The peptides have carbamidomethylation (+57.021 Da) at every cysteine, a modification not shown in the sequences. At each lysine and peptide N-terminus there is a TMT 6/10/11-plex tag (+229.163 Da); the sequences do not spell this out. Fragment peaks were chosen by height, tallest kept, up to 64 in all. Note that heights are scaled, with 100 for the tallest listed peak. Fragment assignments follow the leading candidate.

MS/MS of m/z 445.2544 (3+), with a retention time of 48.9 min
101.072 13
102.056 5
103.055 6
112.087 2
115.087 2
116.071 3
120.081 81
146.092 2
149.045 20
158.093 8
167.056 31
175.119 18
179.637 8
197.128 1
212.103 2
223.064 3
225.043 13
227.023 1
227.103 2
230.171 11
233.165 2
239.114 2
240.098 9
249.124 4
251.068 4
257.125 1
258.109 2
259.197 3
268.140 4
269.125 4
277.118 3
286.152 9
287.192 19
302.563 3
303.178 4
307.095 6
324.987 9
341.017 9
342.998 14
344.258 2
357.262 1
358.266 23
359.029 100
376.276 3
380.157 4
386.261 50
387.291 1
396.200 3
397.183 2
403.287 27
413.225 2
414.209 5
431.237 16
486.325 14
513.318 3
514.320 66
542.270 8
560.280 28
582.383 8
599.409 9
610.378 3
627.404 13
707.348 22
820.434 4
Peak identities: 120.081 immonium F, 514.320 b3, 386.261 b2, 560.280 y4, 358.266 a2, 707.348 y5, 287.192 b1, 175.119 y1, 431.237 y3, 486.325 a3, 627.404 b4, 101.072 immonium Q, 230.171 whole tag, 286.152 y2-NH3, 599.409 a4, 240.098 internal EQ-H2O, 542.270 y4-H2O, 158.093 y1-NH3, 414.209 y3-NH3, 102.056 immonium E, 303.178 y2, 249.124 internal FE-CO, 820.434 y6, 610.378 b4-NH3, 259.197 a1, 277.118 internal FE, 413.225 y3-H2O, 112.087 immonium R-NH3, 258.109 internal EQ, 257.125 internal QQ
Proposed peptide: GVQLFEQQR
Posterior probability: 99%
Mods: only the fixed ones; Chemical formula: C56[13C]4H97N16[15N]O17; Cleavages seen: 8 of 8; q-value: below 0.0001; Source protein: Synaptopodin 2-like protein (Synpo2l, Q8BWB1); Species: Mus musculus

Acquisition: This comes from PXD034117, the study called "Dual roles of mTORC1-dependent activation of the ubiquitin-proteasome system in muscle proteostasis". Origin (species): Mus musculus. Experimental condition: material: skeletal muscle. Digestion of the proteins employed trypsin. Spectrometer: Q Exactive HF.